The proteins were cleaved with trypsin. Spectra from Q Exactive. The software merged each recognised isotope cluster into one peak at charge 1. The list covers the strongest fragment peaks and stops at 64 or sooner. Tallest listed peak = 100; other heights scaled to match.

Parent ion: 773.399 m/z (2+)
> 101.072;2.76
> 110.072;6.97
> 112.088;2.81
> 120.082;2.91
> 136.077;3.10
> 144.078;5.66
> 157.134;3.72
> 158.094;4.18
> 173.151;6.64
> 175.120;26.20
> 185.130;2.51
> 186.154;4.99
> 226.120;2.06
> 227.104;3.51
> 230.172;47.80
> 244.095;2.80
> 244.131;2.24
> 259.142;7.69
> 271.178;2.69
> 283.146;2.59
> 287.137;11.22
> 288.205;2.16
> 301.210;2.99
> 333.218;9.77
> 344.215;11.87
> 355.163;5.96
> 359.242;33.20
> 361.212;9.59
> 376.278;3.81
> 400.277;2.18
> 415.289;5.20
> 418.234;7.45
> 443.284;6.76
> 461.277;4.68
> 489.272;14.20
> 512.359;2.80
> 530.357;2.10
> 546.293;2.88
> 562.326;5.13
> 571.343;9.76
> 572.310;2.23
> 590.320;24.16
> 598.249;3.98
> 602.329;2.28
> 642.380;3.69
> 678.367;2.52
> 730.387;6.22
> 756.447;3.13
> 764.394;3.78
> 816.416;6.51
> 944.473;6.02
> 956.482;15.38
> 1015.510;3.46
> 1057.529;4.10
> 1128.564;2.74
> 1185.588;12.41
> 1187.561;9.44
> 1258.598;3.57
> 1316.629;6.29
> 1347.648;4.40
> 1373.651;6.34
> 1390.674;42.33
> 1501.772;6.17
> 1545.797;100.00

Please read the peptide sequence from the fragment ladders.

The neutral mass calculated from the precursor m/z 773.399 and charge 2+ is 1544.783 Da.

y series read C-terminus first; origin at water plus a proton (19.018):
y1 175.120: +156.102 = R
y2 288.205: +113.085 = L/I
y3 359.242: +71.037 = A
y? 602.329: +243.087 = tentatively D + Q, or E + N, or G + W, order unknown
y? 730.387: +128.058 = Q
y? 956.482: +226.095 = tentatively E + P, order unknown
y? 1057.529: +101.047 = T
y? 1128.564: +71.035 = A
y? 1185.588: +57.024 = G
Last y ion to MH+: 360.20 = M with the terminal +229.16

b series, N-terminal end first, starting from the mass of a proton (1.007):
b1 361.212: +360.205 = M with the terminal +229.16
b2 418.234: +57.022 = G
b3 489.272: +71.038 = A
b4 590.320: +101.048 = T
b6 816.416: +226.096 = tentatively E + P, order unknown
b7 944.473: +128.057 = Q
b8 1015.510: +71.037 = A
b10 1187.561: +172.051 = tentatively D + G, order unknown
b11 1258.598: +71.037 = A
Remaining mass between the last b ion and MH+ - H2O: 269.18 = tentatively L/I + R, order unknown

From these steps alone: (tmt)-MGAT[226.096]QA[172.051]ALR. Read L as L or I.

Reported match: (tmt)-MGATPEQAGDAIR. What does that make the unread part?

- PE: calculated 226.095, observed 226.096
- GD: calculated 172.048, observed 172.051
The whole peptide comes to 1544.782 Da, against 1544.783 measured.

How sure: 0.99
Fragment ions:
  175.120 y1 +R
  288.205 y2 +I
  359.242 y3 +A
  602.329 y6 +AGD
  730.387 y7 +Q
  956.482 y9 +PE
  1057.529 y10 +T
  1128.564 y11 +A
  1185.588 y12 +G
  361.212 b1 +(tmt)-M
  418.234 b2 +G
  489.272 b3 +A
  590.320 b4 +T
  816.416 b6 +PE
  944.473 b7 +Q
  1015.510 b8 +A
  1187.561 b10 +GD
  1258.598 b11 +A
  158.094 y1-NH3
  271.178 y2-NH3
  572.310 b4-H2O
  333.218 a1
  461.277 a3
  562.326 a4
  764.394 prec-H2O^2+
  1545.797 prec
  244.095 int. AGD
  355.163 int. PEQ
  598.249 int. PEQAGD
  101.072 imm Q
  112.088 imm R-NH3
  230.172 tag ion